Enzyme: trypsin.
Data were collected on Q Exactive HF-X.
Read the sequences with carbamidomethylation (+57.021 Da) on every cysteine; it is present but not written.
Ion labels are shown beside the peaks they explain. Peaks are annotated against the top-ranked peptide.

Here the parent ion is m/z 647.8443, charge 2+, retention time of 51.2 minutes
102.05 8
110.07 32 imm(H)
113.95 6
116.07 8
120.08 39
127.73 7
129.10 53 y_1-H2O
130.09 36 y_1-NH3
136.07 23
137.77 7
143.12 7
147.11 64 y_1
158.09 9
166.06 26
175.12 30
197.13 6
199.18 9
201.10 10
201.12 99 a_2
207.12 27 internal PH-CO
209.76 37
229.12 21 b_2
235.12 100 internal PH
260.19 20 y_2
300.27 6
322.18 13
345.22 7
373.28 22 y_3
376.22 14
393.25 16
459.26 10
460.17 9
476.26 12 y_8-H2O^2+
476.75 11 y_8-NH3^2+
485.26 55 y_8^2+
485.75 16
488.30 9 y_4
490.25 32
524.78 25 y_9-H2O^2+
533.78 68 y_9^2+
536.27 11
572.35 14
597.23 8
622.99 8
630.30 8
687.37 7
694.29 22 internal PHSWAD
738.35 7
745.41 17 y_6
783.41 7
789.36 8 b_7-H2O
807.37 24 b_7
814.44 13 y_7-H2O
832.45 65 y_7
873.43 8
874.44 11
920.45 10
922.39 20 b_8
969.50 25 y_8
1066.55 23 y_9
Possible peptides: {"DIPHSWADLLK": "almost certain, 99%"}
Theoretical neutral mass: 1293.6717 Da; Precursor mass error: +1.8 ppm; Intensity explained: 66%; Bonds covered: 8 of 10; Order not fixed by the main ion series: D1-I2, W6-A7